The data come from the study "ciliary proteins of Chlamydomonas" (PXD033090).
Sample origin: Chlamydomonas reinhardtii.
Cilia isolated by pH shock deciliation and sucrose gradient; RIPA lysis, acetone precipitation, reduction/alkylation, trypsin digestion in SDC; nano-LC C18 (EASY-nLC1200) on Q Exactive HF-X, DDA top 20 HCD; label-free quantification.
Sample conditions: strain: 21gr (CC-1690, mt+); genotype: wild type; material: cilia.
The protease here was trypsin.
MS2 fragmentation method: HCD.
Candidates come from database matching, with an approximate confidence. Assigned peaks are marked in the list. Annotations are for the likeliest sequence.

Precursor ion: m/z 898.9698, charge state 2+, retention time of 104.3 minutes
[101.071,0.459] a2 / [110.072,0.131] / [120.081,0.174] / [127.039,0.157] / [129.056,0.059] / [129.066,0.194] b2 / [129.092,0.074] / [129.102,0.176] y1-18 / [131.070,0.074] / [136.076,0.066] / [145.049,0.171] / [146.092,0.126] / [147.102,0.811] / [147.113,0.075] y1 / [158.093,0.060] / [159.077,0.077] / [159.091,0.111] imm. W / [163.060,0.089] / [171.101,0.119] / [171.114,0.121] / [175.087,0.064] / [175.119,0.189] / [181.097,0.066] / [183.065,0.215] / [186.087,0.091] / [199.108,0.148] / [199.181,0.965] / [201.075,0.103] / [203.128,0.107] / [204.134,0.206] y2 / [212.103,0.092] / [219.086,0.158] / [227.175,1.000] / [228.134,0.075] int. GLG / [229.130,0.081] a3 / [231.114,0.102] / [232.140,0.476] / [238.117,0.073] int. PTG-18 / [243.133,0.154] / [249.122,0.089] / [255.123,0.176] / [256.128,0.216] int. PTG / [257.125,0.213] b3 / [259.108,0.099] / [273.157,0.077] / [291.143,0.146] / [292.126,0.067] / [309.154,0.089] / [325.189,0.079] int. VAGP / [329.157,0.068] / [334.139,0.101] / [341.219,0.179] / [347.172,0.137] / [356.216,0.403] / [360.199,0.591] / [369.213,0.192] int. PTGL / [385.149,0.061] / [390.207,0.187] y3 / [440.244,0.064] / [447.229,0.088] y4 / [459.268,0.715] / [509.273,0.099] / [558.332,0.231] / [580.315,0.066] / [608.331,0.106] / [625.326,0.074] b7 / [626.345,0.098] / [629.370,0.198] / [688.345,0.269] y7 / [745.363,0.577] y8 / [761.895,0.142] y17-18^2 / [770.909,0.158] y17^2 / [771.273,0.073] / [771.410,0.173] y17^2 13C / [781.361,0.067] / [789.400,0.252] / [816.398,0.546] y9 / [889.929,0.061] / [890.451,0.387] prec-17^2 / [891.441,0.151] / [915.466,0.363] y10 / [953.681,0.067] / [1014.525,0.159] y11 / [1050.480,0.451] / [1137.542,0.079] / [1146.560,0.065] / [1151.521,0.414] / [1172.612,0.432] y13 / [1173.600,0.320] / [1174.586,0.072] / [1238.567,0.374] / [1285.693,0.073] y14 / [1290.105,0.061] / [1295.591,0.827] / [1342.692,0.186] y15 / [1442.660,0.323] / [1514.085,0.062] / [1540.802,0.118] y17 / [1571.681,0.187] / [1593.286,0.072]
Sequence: AGQPTGLGTVVAGPSGGWGK
Posterior probability: 0.99
Monoisotopic mass: 1795.9217 Da
Explained intensity: 30%
Bonds covered: 14 of 19
Neutral mass: 1795.925 Da
Stretches of unproven order: A1-G2, P4-T5, G8-T9, P14-G16
Likely co-fragmented peptide: LLEFGSTC(cam)TC(cam)AVVQGR, charge 2, m/z 899.44; its peaks: y1 (175.119), b2 (227.175), y2 (232.140), b3 (356.216), y3 (360.199), y4 (459.268), y5 (558.332), y6 (629.370), y7 (789.400), y9 (1050.480), y10 (1151.521), y11 (1238.567)